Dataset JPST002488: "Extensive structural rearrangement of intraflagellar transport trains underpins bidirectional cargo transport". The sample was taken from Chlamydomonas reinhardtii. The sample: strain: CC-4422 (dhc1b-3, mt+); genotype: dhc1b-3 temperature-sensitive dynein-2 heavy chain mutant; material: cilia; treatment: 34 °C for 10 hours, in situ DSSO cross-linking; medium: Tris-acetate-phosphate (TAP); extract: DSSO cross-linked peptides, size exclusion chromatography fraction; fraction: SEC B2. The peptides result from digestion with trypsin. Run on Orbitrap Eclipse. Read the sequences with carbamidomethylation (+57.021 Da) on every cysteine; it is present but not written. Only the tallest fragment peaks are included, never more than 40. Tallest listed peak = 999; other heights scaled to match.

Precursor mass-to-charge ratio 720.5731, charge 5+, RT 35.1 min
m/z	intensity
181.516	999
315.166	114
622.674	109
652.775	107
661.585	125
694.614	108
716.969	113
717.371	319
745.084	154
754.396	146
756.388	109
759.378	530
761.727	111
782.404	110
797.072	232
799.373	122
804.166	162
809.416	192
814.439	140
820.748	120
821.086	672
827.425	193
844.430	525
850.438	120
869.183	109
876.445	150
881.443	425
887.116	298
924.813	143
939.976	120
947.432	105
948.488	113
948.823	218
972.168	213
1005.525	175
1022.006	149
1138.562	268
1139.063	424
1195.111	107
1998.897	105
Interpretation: VGGTAAEVAALQAALPHYCHADTLGVMRPLRPGAGA
Match confidence: 0.90
Alternative assignments: none in contention
Modifications: only the fixed ones
Chemical formula: C156H252N48O46S2
Theoretical neutral mass: 3597.8297 Da
Error: -0.2 ppm
Matched intensity: 46%
Bonds covered: 10 of 35
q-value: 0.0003
Protein: Uncharacterized protein (CHLRE_01g034100v5, A0A2K3E733)
Residues: 1290-1325
Stretches of unproven order: V1-T4, A5-V8, P16-Y18, C19-A36
Peak identities:
- 315.166: b4
- 716.969: precursor-H2O⁵⁺
- 756.388: b9
- 759.378: y21³⁺
- 797.072: y22³⁺
- 809.416: b10-H2O
- 820.748: y23³⁺
- 827.425: b10
- 844.430: y24³⁺
- 887.116: y25³⁺
- 924.813: y26³⁺
- 939.976: y18²⁺
- 948.488: y27³⁺
- 948.823: y27³⁺ 13C
- 972.168: y28³⁺
- 1138.562: y21²⁺
- 1139.063: y21²⁺ 13C
- 1195.111: y22²⁺